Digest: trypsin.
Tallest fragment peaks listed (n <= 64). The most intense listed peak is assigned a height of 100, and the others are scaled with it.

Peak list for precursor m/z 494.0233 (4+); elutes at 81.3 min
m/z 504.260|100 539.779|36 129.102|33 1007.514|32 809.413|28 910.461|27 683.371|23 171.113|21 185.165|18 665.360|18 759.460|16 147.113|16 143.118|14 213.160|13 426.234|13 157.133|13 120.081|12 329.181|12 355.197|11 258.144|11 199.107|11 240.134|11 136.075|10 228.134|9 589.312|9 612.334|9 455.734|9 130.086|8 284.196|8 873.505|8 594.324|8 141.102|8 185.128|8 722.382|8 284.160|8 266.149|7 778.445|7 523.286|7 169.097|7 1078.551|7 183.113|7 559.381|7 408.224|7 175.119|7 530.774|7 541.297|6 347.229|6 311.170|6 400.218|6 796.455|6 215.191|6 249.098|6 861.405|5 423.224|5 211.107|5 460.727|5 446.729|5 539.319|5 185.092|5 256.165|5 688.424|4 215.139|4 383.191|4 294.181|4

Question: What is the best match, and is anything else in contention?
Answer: EKPSVAAIVAPTSGNKFEK - near certain

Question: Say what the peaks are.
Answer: 120.081 is imm F, 129.102 is y1-H2O+, 130.086 is y1-NH3+, 143.118 is int VA-CO, 147.113 is y1+, 157.133 is int AI-CO, 169.097 is b3-H2O++, 171.113 is int VA, 185.092 is int PS, 185.128 is int AI, 185.165 is int IV-CO, 199.107 is int PT, 213.160 is int IV, 240.134 is b2-H2O+, 256.165 is int AAI, 258.144 is b2+, 266.149 is int PSV-H2O, 284.160 is int PSV, 284.196 is int AIV, 329.181 is int SVAA, 355.197 is b3+, 423.224 is y3+, 426.234 is int PSVAA, 446.729 is y8-H2O++, 455.734 is y8++, 504.260 is y9++, 523.286 is b5-H2O+, 530.774 is y10-H2O++, 539.319 is int PSVAAI, 539.779 is y10++, 541.297 is b5+, 589.312 is y11++, 594.324 is b6-H2O+, 612.334 is b6+, 665.360 is y5+, 683.371 is b7+, 722.382 is y6+, 778.445 is b8-H2O+, 796.455 is b8+, 809.413 is y7+, 910.461 is y8+, 1007.514 is y9+, 1078.551 is y10+

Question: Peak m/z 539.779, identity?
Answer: Peak m/z 539.779 -> y10++: the last 10 residues (APTSGNKFEK), charge 2+.

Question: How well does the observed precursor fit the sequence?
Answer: Expected m/z 494.0230; deviation +0.6 ppm.

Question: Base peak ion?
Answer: For m/z 504.260, the assignment is y9++: the last 9 residues (PTSGNKFEK), charge 2+.

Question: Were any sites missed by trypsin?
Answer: Cleavage did not occur after K16; the total is 1.